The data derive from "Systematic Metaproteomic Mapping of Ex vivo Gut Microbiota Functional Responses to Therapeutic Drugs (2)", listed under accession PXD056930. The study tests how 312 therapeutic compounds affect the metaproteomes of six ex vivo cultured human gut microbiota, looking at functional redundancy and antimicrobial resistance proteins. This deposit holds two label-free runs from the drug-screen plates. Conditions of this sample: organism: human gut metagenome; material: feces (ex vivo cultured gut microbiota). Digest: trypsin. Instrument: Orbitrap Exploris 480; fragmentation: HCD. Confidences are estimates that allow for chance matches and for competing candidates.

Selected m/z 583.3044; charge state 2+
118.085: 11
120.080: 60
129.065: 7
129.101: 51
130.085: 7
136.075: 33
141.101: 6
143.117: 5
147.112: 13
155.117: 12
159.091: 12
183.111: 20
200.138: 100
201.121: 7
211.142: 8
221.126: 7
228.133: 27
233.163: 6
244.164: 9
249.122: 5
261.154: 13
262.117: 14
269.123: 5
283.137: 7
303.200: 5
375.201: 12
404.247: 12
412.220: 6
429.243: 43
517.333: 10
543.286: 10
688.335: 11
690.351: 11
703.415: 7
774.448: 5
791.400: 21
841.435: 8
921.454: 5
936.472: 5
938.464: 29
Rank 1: NLFTFNPANK - 99%
Mods: none
Molecular formula: C54H80N14O15
Calculated monoisotopic mass: 1164.5928 Da
Error: +1.3 ppm
Explained intensity: 68%
Cleavage: one end was not made by the enzyme
Order not fixed by the main ion series: N1-L2, P7-A8
Peak identities: [(120.08, "immonium F"), (129.10, "y1-H2O"), (130.09, "y1-NH3"), (147.11, "y1"), (200.14, "a2"), (221.13, "internal FT-CO"), (228.13, "b2"), (249.12, "internal FT"), (261.15, "y2"), (262.12, "internal FN"), (283.14, "internal NPA"), (375.20, "b3"), (412.22, "y4-NH3"), (429.24, "y4"), (543.29, "y5"), (690.35, "y6"), (791.40, "y7"), (938.46, "y8")]